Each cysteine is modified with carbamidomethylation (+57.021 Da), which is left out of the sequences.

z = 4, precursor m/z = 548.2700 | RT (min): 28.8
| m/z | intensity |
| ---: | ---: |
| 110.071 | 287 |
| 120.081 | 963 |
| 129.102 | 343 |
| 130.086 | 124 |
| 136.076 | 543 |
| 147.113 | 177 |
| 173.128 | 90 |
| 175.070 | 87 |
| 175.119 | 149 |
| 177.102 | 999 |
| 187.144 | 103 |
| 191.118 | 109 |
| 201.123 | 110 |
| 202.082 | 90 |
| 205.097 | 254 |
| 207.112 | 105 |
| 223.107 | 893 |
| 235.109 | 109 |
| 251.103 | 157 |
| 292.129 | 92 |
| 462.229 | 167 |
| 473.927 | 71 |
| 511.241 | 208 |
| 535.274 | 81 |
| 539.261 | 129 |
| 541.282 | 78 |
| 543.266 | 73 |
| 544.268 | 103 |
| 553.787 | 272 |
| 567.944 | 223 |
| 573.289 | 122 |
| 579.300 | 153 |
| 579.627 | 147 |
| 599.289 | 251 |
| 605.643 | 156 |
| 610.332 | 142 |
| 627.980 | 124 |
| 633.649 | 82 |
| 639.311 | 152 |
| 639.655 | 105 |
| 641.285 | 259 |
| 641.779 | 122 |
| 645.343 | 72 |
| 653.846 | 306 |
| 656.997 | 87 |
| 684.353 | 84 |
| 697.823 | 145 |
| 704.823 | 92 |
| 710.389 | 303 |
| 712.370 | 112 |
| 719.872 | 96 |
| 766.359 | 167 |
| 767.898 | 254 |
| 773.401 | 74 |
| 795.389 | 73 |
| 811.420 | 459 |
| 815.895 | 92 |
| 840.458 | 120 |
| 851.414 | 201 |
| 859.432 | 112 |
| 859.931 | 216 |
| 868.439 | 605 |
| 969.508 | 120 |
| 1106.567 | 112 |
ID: GFSYNSDLSIHEKIHTGER
Assignment confidence: firm, 99%
PTMs: none
Chemical formula: C95H144N28O32
Error: +0.3 ppm
Bonds covered: 15 of 18
Precursor neutral mass: 2189.051 Da
Order not fixed by the main ion series: G1-F2, T16-E18
Matched peaks: 110.071 immonium H | 120.081 immonium F | 136.076 immonium Y | 173.128 internal LS-CO | 175.119 y1 | 177.102 a2 | 201.123 internal LS | 202.082 internal NS | 205.097 b2 | 207.112 internal FS-CO | 223.107 y4-NH3++ | 235.109 internal FS | 251.103 internal SY | 292.129 b3 | 462.229 y4 | 473.927 y12+++ | 541.282 y14+++ | 553.787 y9++ | 579.300 y15+++ | 599.289 y5 | 610.332 y10++ | 633.649 y16+++ | 653.846 y11++ | 710.389 y12++ | 712.370 y6 | 767.898 y13++ | 811.420 y14++ | 840.458 y7 | 859.432 y15-H2O++ | 859.931 y15-NH3++ | 868.439 y15++ | 969.508 y8 | 1106.567 y9

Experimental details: Sample details: run type: standard. For these spectra the fragmentation method was HCD. Material: synthetic peptides.